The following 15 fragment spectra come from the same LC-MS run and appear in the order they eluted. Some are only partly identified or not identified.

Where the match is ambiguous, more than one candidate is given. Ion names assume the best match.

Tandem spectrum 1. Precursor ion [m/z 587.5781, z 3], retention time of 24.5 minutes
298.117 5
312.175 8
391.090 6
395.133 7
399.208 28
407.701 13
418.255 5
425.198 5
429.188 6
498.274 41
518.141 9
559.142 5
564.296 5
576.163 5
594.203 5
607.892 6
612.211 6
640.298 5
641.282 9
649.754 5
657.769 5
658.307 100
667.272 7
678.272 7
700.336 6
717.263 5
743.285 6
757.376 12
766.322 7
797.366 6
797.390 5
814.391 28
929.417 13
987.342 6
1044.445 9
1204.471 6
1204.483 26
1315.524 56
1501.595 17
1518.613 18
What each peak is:
* 312.18 = y2 +HR
* 399.21 = y3 +S
* 498.27 = y4 +V
* 658.31 = y5 +C(cam)
* 757.38 = y6 +V
* 814.39 = y7 +G
* 407.70 = y7(2+)
* 929.42 = y8 +D
* 1044.45 = y9 +D
* 1204.48 = y10 +C(cam)
* 1518.61 = y12 +WQ
* 429.19 = b3 +NQW
* 717.26 = b5 +QC(cam)
* 640.30 = y5-18
* 641.28 = y5-17
* 797.37 = y7-17
* 1315.52 = y11-17
* 657.77 = y11-18(2+)
* 1501.60 = y12-17
* 987.34 = b8-17
* 391.09 = internal C(cam)DD
Hits:
1) NQWQC(cam)DDGVC(cam)VSHR | confident
Error: -1.7 ppm
Share of listed intensity explained: 79%
Bond coverage: 11 of 13
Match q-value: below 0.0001
Neutral mass: 1759.712 Da

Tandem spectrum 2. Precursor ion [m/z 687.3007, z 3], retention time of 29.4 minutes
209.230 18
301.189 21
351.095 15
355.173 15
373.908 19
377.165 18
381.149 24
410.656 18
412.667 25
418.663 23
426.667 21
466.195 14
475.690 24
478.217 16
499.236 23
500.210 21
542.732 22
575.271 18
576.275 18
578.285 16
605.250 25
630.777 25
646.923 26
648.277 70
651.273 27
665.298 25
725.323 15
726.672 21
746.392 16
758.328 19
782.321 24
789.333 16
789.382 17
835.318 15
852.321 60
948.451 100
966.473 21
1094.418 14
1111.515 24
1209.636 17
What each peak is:
* 301.19 = y3 +PGK
* 948.45 = y8
* 1111.52 = y9 +Y
* 852.32 = b6
* 426.67 = b6(2+)
* 605.25 = b9(2+) +PYP
* 466.20 = b7-18(2+)
* 1094.42 = b8-18
* 648.28 = internal PYSHY
Hits:
1) HPHM(ox)M(ox)WPYPYSHYPGK | fairly confident
Error: -3.2 ppm
Share of listed intensity explained: 36%
Bond coverage: 5 of 15
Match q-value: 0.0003
Neutral mass: 2058.880 Da

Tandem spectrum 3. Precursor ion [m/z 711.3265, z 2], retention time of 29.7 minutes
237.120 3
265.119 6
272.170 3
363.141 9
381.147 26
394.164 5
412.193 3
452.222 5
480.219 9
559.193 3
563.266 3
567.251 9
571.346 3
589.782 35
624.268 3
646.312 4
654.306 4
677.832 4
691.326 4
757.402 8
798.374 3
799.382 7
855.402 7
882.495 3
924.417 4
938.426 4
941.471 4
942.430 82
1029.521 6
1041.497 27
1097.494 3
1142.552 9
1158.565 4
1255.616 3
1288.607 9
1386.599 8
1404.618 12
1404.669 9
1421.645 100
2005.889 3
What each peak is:
* 798.37 = y6
* 855.40 = y7 +G
* 942.43 = y8 +S
* 1041.50 = y9 +V
* 589.78 = y10(2+) +H
* 381.15 = b3 +DQH
* 480.22 = b4 +V
* 567.25 = b5 +S
* 624.27 = b6 +G
* 924.42 = y8-18
* 1288.61 = y11-18
* 363.14 = b3-18
* 452.22 = a4
* 1421.65 = parent
Hits:
1) DQHVSGPEYSFR | fairly confident
Error: +0.9 ppm
Share of listed intensity explained: 72%
Bond coverage: 5 of 11
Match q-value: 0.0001
Neutral mass: 1420.638 Da

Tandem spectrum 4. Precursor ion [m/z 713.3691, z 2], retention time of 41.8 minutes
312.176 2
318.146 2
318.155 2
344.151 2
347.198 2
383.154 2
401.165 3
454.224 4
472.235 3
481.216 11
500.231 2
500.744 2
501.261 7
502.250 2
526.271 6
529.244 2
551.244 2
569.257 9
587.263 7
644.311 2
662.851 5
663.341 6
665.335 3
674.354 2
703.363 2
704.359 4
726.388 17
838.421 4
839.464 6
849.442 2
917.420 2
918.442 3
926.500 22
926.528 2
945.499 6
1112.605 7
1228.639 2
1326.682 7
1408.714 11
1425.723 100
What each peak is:
* 312.18 = y2 +HR
* 526.27 = y4 +VD
* 726.39 = y6 +SI
* 839.46 = y7 +I
* 926.50 = y8 +S
* 1112.61 = y10 +SV
* 662.85 = y12(2+) +PD
* 401.17 = b4
* 500.23 = b5 +V
* 587.26 = b6 +S
* 383.15 = b4-18
* 569.26 = b6-18
* 472.24 = a5
* 704.36 = parent-18(2+)
* 1425.72 = parent
Hits:
1) TPDSVSISIVDHR | confident
Error: -1.6 ppm
Share of listed intensity explained: 67%
Bond coverage: 8 of 12
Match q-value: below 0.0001
Neutral mass: 1424.724 Da

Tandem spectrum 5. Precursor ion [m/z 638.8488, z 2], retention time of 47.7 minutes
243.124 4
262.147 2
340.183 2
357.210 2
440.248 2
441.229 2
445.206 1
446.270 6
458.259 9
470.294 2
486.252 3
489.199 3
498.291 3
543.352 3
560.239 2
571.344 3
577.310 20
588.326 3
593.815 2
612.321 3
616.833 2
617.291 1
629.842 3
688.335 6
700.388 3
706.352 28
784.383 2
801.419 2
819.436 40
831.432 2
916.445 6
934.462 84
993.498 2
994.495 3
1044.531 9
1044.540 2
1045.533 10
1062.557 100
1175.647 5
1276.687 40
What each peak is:
* 262.15 = y2 +SR
* 446.27 = y4 +AI
* 577.31 = y5 +M
* 706.35 = y6 +E
* 819.44 = y7 +L
* 934.46 = y8 +D
* 1062.56 = y9 +K
* 1175.65 = y10 +I
* 588.33 = y10(2+)
* 458.26 = b4
* 571.34 = b5 +L
* 700.39 = b6 +E
* 831.43 = b7 +M
* 688.34 = y6-18
* 801.42 = y7-18
* 916.45 = y8-18
* 1044.54 = y9-18
* 1045.53 = y9-17
* 440.25 = b4-18
* 441.23 = b4-17
* 543.35 = a5
* 629.84 = parent-18(2+)
* 1276.69 = parent
* 357.21 = internal IKD
* 445.21 = internal LEMA
* 470.29 = internal IKDL
* 486.25 = internal KDLE
* 489.20 = internal DLEM
Hits:
1) TIKDLEMAISR | confident
Error: -2.1 ppm
Share of listed intensity explained: 92%
Bond coverage: 8 of 10
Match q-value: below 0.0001
Neutral mass: 1275.683 Da

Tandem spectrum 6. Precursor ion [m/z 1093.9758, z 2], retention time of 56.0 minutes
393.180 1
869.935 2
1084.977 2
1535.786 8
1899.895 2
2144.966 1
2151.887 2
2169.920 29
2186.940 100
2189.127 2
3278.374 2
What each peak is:
* 393.18 = y3 +DMK
* 1084.98 = parent-18(2+)
* 2186.94 = parent
Hits:
1) QGSDGC(cam)FTQEGTLYHIDMK | tentative
Neutral mass: 2185.937 Da

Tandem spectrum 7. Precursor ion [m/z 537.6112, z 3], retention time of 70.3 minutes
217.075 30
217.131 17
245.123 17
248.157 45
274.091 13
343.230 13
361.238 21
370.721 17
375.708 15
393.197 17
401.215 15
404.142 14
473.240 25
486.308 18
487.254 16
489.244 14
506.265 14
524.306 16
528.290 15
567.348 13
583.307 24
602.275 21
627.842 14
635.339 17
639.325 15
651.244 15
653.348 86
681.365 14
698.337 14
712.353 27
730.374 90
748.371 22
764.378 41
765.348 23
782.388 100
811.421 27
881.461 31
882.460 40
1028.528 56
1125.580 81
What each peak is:
* 248.16 = y2 +TK
* 361.24 = y3 +L
* 524.31 = y4 +Y
* 653.35 = y5 +E
* 782.39 = y6 +E
* 881.46 = y7 +V
* 1028.53 = y8 +F
* 1125.58 = y9 +P
* 583.31 = b5
* 730.37 = b6 +F
* 343.23 = y3-18
* 635.34 = y5-18
* 764.38 = y6-18
* 473.24 = internal PFVE
* 486.31 = internal LKPF
Hits:
1) DELKPFVEEYLTK | confident
Error: -7.5 ppm
Share of listed intensity explained: 59%
Bond coverage: 8 of 12
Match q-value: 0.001
Neutral mass: 1609.812 Da

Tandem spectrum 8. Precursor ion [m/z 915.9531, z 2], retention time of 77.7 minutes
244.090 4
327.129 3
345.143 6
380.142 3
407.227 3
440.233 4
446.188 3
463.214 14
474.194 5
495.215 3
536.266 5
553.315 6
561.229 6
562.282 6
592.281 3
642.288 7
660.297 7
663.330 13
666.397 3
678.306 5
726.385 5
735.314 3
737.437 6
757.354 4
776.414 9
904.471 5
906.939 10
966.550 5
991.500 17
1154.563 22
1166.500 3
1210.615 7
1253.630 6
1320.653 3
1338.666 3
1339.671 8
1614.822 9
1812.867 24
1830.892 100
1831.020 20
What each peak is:
* 440.23 = y3 +HQR
* 553.32 = y4 +I
* 666.40 = y5 +L
* 737.44 = y6 +A
* 966.55 = y8 +TQ
* 1210.62 = y10 +DE
* 1338.67 = y11 +Q
* 726.39 = y12(2+) +L
* 1614.82 = y13 +Y
* 380.14 = b3 +TDY
* 1320.65 = y11-18
* 906.94 = parent-18(2+)
* 1830.89 = parent
Hits:
1) TDYLQDETQALIHQR | confident
Error: +0.5 ppm
Share of listed intensity explained: 44%
Bond coverage: 9 of 14
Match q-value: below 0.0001
Neutral mass: 1829.892 Da
Likely co-fragmented peptide: DQTFSVYSQLTVNDSK, 2+, precursor 916.44. Ions: b2 244.09, y4 463.21, y5 562.28, y6 663.33, b6 678.31, y7 776.41, y8 904.47, y9 991.50, y10 1154.56, y11 1253.63

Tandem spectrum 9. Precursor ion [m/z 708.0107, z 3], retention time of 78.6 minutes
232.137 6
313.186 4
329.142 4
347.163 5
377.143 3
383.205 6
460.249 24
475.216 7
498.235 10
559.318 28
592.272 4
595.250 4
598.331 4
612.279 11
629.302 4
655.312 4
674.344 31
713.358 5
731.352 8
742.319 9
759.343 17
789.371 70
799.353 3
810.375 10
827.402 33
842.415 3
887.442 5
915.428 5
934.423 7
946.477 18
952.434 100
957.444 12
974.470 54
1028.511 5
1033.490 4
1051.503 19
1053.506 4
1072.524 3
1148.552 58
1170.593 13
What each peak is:
* 232.14 = y2 +GR
* 347.16 = y3 +D
* 460.25 = y4 +L
* 559.32 = y5 +V
* 674.34 = y6 +D
* 789.37 = y7 +D
* 952.43 = y8 +Y
* 1051.50 = y9 +V
* 1148.55 = y10 +P
* 313.19 = b3 +SKP
* 598.33 = b5 +WV
* 713.36 = b6 +D
* 827.40 = b7 +N
* 974.47 = b8 +F
* 1170.59 = b10 +PV
* 934.42 = y8-18
* 1033.49 = y9-18
* 810.38 = b7-17
* 957.44 = b8-17
* 1053.51 = b9-18
* 946.48 = a8
* 329.14 = internal VDN
* 377.14 = internal DNF
* 383.21 = internal PWV
* 475.22 = internal PVYD
* 498.24 = internal PWVD
* 612.28 = internal PWVDN
* 759.34 = internal PWVDNF
Hits:
1) SKPWVDNFPVYDDVLDGR | confident
Error: -3.0 ppm
Share of listed intensity explained: 91%
Bond coverage: 13 of 17
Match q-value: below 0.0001
Neutral mass: 2121.010 Da

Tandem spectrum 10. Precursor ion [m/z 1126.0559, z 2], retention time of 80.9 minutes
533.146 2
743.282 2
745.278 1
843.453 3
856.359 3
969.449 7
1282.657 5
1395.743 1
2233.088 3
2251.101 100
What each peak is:
* 843.45 = y8
* 1282.66 = y12
* 1395.74 = y13 +L
* 533.15 = b4
* 743.28 = b6 +PI
* 856.36 = b7 +L
* 969.45 = b8 +L
* 2251.10 = parent
Hits:
1) C(cam)PDC(cam)PILLPLNDPNGLESVK | fairly confident
Error: -2.3 ppm
Share of listed intensity explained: 97%
Bond coverage: 5 of 19
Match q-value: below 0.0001
Neutral mass: 2250.097 Da

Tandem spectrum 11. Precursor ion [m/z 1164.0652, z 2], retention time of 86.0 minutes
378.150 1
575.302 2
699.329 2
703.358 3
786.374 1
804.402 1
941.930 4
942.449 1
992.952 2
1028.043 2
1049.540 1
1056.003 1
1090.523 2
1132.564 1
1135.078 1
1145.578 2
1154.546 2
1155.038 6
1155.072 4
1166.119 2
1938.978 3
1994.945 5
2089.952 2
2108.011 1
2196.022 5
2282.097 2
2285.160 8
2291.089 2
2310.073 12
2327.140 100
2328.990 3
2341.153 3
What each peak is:
* 575.30 = y5
* 703.36 = y6 +Q
* 1994.95 = b17
* 2196.02 = b19 +NS
* 1090.52 = y19-18(2+)
* 1155.07 = parent-18(2+)
Hits:
1) EENLGM(ox)HQVLDQTLQELNSL | tentative
Neutral mass: 2326.116 Da

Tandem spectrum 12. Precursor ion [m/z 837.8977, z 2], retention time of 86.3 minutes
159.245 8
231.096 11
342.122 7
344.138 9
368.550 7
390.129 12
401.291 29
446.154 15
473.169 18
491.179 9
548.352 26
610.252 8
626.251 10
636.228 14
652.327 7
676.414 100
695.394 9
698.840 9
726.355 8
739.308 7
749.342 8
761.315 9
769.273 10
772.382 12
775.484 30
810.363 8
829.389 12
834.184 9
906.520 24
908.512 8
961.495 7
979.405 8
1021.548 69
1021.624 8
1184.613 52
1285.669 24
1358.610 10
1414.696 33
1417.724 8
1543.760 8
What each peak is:
* 401.29 = y3 +LIR
* 548.35 = y4 +F
* 676.41 = y5 +Q
* 775.48 = y6 +V
* 906.52 = y7 +M
* 1021.55 = y8 +D
* 1184.61 = y9 +Y
* 1285.67 = y10 +T
* 1414.70 = y11 +E
* 1543.76 = y12 +E
* 772.38 = y12(2+)
* 390.13 = b3 +MEE
* 491.18 = b4 +T
* 769.27 = b6 +YD
* 698.84 = y11-18(2+)
* 473.17 = b4-18
* 636.23 = b5-18
* 829.39 = parent-17(2+)
* 231.10 = internal ET
Hits:
1) MEETYDMVQFLIR | confident
Error: +0.9 ppm
Share of listed intensity explained: 74%
Bond coverage: 10 of 12
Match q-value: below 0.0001
Neutral mass: 1673.781 Da

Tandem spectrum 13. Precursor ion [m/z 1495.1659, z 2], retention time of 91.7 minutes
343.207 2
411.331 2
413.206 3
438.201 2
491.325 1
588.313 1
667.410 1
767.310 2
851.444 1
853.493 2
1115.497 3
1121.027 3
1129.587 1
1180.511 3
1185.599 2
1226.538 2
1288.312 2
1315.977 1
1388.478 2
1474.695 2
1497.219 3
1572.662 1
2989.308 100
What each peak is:
* 343.21 = y3 +PAR
* 1180.51 = y10
* 667.41 = b6
* 853.49 = b7 +W
* 1129.59 = b9 +EM(ox)
* 1474.70 = b12 +C(cam)AN
* 2989.31 = parent
Hits:
1) VIILNNWEM(ox)C(cam)ANMFGTFEDTEDPAR | leaning
2) VIILNNWEMC(cam)ANM(ox)FGTFEDTEDPAR | doubtful
The fragments leave the site open.
Neutral mass: 2988.317 Da

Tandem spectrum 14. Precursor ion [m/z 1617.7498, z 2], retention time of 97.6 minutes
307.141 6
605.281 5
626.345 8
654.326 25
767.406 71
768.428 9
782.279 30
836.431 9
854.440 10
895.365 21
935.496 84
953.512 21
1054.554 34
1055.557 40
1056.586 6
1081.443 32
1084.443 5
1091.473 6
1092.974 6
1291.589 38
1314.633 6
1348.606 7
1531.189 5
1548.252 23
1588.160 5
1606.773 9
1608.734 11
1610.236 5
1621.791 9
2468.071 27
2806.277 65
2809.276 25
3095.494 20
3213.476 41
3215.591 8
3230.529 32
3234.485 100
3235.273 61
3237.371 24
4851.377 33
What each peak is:
* 307.14 = y2 +C(cam)K
* 782.28 = y6
* 895.37 = y7 +L
* 1081.44 = y8 +W
* 1291.59 = y10 +PI
* 1348.61 = y11 +G
* 2468.07 = y23
* 2806.28 = y27
* 654.33 = b7
* 767.41 = b8 +I
* 854.44 = b9 +S
* 953.51 = b10 +V
* 1054.55 = b11 +T
* 836.43 = b9-18
* 935.50 = b10-18
* 1608.73 = parent-18(2+)
* 3234.49 = parent
* 1055.56 = b11 13C
Hits:
1) (pyro)-QLGFPGAISVTPGGQYGEGSGPIWLDDMNC(cam)K | fairly confident
Error: +1.6 ppm
Share of listed intensity explained: 64%
Bond coverage: 12 of 30
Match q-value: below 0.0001
Neutral mass: 3233.485 Da

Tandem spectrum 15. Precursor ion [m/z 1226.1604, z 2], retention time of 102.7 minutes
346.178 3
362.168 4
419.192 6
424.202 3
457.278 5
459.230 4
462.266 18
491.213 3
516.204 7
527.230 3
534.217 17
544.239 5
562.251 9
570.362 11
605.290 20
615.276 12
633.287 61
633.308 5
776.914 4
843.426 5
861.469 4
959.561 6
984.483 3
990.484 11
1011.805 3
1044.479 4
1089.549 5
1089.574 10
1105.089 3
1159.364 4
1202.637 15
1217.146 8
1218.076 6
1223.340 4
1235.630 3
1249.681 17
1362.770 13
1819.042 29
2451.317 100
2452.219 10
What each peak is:
* 462.27 = y4
* 1249.68 = y11
* 1362.77 = y12 +L
* 1819.04 = y16
* 959.56 = y17(2+) +V
* 419.19 = b4
* 534.22 = b5 +D
* 633.29 = b6 +V
* 843.43 = b8 +PI
* 990.48 = b9 +F
* 1089.57 = b10 +V
* 1202.64 = b11 +L
* 516.20 = b5-18
* 615.28 = b6-18
* 605.29 = a6
* 1217.15 = parent-18(2+)
* 2451.32 = parent
* 346.18 = internal PFT
* 362.17 = internal FDV
* 457.28 = internal VPIF
* 491.21 = internal EFDV
* 570.36 = internal PIFVL
Hits:
1) AAEFDVPIFVLPFTTLEVPAFK | fairly confident
Error: -3.1 ppm
Share of listed intensity explained: 83%
Bond coverage: 8 of 21
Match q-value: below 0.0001
Neutral mass: 2450.306 Da

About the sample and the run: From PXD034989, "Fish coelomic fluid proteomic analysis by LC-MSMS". Enzyme used for proteolysis: trypsin. Recorded on timsTOF Pro.